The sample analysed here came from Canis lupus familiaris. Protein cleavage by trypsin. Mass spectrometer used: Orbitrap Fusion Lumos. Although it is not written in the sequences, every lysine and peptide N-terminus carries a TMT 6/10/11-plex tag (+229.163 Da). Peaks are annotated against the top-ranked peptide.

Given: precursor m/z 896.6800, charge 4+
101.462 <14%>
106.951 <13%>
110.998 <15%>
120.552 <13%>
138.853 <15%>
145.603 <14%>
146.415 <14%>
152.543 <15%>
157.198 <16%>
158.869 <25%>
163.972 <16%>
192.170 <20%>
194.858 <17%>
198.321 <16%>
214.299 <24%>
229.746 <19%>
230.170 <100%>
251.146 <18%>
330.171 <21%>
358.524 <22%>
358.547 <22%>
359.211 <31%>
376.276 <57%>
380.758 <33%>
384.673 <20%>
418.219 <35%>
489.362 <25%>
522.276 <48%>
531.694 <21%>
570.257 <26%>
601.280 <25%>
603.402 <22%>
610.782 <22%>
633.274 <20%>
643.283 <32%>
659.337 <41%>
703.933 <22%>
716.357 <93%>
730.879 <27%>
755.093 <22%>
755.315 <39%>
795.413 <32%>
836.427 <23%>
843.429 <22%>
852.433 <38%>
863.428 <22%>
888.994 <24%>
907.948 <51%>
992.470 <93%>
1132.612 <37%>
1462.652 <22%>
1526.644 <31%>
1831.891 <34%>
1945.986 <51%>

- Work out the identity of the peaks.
  cleaved tag	230.170
b3^2	330.171
b1	359.211
y1	376.276
y2	489.362
b2	522.276
b7^2	570.257
y3	603.402
b9-H2O^2	633.274
b3	659.337
b4	716.357
y10^2	730.879
b11-NH3^2	755.315
y13-NH3^2	843.429
b5	863.428
y14-NH3^2	907.948
b6	992.470
y7	1132.612
b11-CH4SO	1462.652
b11	1526.644
y14	1831.891

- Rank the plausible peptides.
  EYHGFEM[Oxidation]GSENLIENGANVDEEDRNLK (99%)

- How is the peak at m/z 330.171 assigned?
  At m/z 330.171 the ion is b3^2, which denotes the first 3 residues (EYH), charge 2+.

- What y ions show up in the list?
  y1, y2, y3, y7, y10 and y14.